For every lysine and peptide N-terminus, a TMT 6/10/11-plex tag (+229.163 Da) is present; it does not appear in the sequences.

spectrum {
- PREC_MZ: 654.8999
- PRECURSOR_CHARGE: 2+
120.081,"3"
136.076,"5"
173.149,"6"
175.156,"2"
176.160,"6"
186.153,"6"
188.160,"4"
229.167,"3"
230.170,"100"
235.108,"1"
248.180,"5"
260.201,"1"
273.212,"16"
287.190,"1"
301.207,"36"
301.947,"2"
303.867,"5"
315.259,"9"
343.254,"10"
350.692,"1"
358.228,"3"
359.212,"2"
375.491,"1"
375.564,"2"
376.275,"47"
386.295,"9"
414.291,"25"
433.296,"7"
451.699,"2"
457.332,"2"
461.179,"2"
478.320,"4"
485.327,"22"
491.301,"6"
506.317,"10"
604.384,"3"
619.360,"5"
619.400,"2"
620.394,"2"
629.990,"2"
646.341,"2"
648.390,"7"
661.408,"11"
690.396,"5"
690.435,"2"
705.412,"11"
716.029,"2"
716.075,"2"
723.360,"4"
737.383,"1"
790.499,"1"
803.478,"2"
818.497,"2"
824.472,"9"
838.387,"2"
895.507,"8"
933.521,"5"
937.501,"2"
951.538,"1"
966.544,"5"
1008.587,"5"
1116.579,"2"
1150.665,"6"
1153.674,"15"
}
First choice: AIAYGLDK - 50% or ALAYGLDK - 50%
The I/L forms fit the peaks equally well.
Neutral mass: 1307.785 Da
Peak assignments, assuming the first:
ion	m/z
Y immonium	136.076
cleaved tag	230.170
internal-AY	235.108
a1	273.212
b1	301.207
y1	376.275
a2	386.295
b2	414.291
a3	457.332
b3	485.327
y2	491.301
y3	604.384
a4	620.394
b4	648.390
y4	661.408
b5	705.412
a6	790.499
b6	818.497
y5	824.472
y6	895.507
b7	933.521
y7	1008.587

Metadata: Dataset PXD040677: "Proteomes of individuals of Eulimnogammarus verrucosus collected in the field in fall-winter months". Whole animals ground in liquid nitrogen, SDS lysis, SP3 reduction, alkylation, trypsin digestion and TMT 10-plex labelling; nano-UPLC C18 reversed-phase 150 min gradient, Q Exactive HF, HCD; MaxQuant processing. Sample details: organism: Eulimnogammarus verrucosus; material: whole body; setting: lake littoral, field collected. Digestion of the proteins employed trypsin. Instrument = Q Exactive HF. Multiply charged fragments may be listed at their singly charged m/z, since the data were charge-deconvoluted.